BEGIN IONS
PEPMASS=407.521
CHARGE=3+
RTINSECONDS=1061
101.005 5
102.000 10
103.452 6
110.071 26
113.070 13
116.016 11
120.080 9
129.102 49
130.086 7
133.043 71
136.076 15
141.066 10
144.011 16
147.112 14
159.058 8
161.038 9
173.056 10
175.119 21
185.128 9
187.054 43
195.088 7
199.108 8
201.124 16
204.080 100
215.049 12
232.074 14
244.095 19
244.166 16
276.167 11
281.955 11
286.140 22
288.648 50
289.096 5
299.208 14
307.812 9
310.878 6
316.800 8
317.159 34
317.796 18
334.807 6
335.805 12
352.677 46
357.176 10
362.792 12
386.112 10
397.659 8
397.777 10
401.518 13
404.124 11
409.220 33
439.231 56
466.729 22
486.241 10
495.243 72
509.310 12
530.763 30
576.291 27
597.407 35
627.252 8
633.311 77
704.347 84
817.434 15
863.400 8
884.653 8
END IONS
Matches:
* C[Carbamidomethyl]AGDLAGHYTR	99%
Modified residues: carbamidomethylation on C1
Explained intensity: 68%
From protein: Fibrillin-3 (FBN3, Q75N90)
Taxon: Homo sapiens
Precursor neutral mass: 1219.541 Da
Order not fixed by the main ion series: none
Labelled peaks:
  175.12 y1
  276.17 y2
  439.23 y3
  576.29 y4
  288.65 y4^2
  633.31 y5
  317.16 y5^2
  704.35 y6
  352.68 y6^2
  817.43 y7
  409.22 y7^2
  466.73 y8^2
  495.24 y9^2
  530.76 y10^2
  232.07 b2
  289.10 b3
  404.12 b4
  486.24 y9-H2O^2
  386.11 b4-H2O
  627.25 b7-H2O
  133.04 a1
  204.08 a2
  401.52 prec-H2O^3
  173.06 internal GD
  185.13 internal LA
  195.09 internal GH
  244.10 internal AGD
  286.14 internal GDL
  357.18 internal AGDL
  110.07 H immonium
  136.08 Y immonium

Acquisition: Organism of origin: Homo sapiens. Digestion was done with trypsin. The technique used to fragment the peptides was HCD.